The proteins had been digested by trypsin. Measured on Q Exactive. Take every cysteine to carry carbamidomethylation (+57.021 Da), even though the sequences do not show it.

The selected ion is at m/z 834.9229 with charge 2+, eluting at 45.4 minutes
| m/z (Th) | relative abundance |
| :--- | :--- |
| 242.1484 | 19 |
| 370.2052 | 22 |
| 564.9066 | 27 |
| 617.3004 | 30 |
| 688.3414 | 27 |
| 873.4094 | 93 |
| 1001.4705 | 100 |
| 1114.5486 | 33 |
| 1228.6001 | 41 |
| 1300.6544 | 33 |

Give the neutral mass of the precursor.
The neutral mass is 1667.831 Da, from (m/z − 1.00728) × 2.

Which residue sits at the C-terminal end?
Arginine, i.e. R.

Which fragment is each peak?
  242.1484 b_2
  370.2052 b_3
  617.3004 y_5
  688.3414 y_6
  873.4094 y_8
  1001.4705 y_9
  1114.5486 y_10
  1228.6001 y_11

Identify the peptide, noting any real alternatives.
LQQANLQGQAANQER
How sure: 0.99

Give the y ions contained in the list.
y5, y6, y8, y9, y10 and y11.